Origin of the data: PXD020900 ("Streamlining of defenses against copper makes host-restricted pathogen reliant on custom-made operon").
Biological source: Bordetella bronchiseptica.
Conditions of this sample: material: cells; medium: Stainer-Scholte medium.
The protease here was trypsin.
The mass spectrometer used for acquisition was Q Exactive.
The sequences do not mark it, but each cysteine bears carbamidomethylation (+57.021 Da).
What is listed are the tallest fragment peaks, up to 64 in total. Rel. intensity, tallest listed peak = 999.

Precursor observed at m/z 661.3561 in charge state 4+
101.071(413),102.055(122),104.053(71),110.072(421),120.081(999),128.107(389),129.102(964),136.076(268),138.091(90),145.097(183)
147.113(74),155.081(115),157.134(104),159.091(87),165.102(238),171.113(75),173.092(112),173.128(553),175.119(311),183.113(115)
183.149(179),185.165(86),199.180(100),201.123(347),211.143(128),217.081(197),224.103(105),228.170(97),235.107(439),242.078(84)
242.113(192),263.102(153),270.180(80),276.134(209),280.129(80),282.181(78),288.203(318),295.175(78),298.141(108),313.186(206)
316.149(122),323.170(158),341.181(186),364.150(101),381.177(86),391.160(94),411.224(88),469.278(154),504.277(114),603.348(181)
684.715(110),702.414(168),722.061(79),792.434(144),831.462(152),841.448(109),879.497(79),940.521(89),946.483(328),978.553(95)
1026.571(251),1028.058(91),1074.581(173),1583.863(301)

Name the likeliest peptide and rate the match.
VTDFQPGSVKPLAEVKDEVVSEIR (99%)

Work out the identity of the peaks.
mz,ion
175.119,y1
288.203,y2
504.277,y4
603.348,y5
702.414,y6
831.462,y7
946.483,y8
1074.581,y9
1583.863,y14
792.434,y14(2+)
1026.571,y19(2+)
684.715,y19(3+)
201.123,b2
316.149,b3
940.521,y17-H2O(2+)
183.113,b2-H2O
298.141,b3-H2O
173.128,a2
224.103,internal PGS-H2O
242.113,internal PGS
282.181,internal PLA
341.181,internal PGSV
364.150,internal TDF
391.160,internal DFQ
411.224,internal PLAE
469.278,internal PGSVK
101.071,Q immonium
102.055,E immonium
120.081,F immonium

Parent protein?
Periplasmic chaperone PpiD (ppiD, A0A0H3LNN8), residues 383 to 406.

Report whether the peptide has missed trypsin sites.
The enzyme failed to cut after K16, giving a count of 1.

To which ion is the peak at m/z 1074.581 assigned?
The peak at m/z 1074.581 comes from y9, that is, the last 9 residues (KDEVVSEIR), charge 1+.